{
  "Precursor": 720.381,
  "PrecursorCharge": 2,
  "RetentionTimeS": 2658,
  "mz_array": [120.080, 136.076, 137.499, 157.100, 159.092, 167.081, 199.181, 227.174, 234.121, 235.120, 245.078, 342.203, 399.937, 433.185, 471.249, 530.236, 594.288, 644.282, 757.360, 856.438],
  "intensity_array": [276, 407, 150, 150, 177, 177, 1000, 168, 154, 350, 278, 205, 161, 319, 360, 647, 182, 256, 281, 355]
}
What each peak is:
- Imm-Y, 136.076
- a2, 199.181
- b2, 227.174
- int(PH), 235.120
- int(DE), 245.078
- b3, 342.203
- y3, 433.185
- b4, 471.249
- y4, 530.236
- y5, 644.282
- y6, 757.360
- y7, 856.438
Proposed sequence: LIDEIVINPHYN, near certain
Mods: none; Formula: C66H102N16O20; Calculated mass: 1438.7456 Da; Bonds covered: 8 of 11; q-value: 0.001; Neutral mass: 1438.747 Da

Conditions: The biological source of the sample is Homo sapiens. Metaproteomics of stool from recurrent Clostridioides difficile infection patients treated with lyophilized fecal microbiota transplant (LFMT) or lyophilized sterile fecal filtrate (LSFF), at baseline and 24 weeks after treatment. The investigational products themselves were also compared, split into soluble and insoluble fractions. The runs here appear to be the investigational product fractions. Proteins were cut into peptides with trypsin. Data were collected with HCD fragmentation on Orbitrap Exploris 480.